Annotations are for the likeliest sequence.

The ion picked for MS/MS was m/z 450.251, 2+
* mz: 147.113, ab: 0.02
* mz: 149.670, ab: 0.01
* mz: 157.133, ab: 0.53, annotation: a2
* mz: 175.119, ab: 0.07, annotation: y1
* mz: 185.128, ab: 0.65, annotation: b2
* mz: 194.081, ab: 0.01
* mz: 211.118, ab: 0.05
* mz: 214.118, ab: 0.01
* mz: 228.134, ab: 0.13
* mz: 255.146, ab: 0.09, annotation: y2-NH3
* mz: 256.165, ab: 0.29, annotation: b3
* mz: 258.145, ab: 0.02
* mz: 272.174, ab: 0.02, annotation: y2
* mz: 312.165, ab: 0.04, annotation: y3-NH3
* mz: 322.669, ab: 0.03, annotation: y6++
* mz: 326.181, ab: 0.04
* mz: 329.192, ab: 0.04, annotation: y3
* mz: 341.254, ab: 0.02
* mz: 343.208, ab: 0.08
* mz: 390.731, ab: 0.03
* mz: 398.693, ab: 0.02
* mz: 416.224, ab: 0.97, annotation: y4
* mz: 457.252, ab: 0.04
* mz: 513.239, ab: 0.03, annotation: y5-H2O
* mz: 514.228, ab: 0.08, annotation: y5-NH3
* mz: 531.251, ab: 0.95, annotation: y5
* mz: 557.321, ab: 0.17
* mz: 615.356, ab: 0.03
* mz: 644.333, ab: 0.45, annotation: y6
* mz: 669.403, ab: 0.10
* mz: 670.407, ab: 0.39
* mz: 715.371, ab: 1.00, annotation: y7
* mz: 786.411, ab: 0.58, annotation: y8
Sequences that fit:
#1 LAALN[Deamidated]SGPR: 0.99
Theoretical neutral mass: 898.4872 Da; Bonds covered: 8 of 8; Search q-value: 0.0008; Neutral mass: 898.487 Da; Stretches of unproven order: none

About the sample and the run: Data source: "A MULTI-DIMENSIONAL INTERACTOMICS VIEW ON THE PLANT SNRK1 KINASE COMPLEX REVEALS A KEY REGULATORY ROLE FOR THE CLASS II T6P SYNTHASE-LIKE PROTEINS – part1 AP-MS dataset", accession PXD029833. The material is from Arabidopsis thaliana. The digesting enzyme was trypsin.